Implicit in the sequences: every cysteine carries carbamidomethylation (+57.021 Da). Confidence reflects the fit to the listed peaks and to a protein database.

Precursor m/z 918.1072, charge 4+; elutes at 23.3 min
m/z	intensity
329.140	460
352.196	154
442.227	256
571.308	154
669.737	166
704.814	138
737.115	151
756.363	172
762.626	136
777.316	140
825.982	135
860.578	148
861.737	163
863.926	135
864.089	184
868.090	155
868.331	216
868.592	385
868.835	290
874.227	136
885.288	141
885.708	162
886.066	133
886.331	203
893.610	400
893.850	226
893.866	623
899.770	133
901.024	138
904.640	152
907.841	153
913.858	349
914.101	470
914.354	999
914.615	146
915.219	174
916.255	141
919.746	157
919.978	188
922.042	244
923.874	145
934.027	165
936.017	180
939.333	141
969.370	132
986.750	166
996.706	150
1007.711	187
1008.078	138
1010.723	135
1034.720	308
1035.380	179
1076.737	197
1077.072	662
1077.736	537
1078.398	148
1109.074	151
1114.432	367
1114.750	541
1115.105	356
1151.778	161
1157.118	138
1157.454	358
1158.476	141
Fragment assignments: precursor-17^4 13C2 = 914.354, y26^3 13C = 1077.072, precursor-98^4 13C = 893.866, precursor-17^4 13C = 914.101, b3 = 329.140, precursor-98^4 = 893.610, y27^3 = 1114.432, y28^3 13C = 1157.454, precursor-17^4 = 913.858, b4 = 442.227, y26^3 = 1076.737, b25^3 = 1007.711, b7 = 756.363, y28^4 = 868.090, y28^3 = 1157.118, b24^3 = 969.370
Hits:
  AEQLQDAEEEKDDS[+79.9663]NEEENKDS[+79.9663]LVDDEEEK [0.60]
  other [0.40]

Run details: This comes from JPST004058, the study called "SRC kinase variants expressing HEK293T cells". Organism: Homo sapiens. Sample details: strain: HEK293T; material: cell lysate; extract: TiO2 phosphopeptide enrichment. Protease used: trypsin.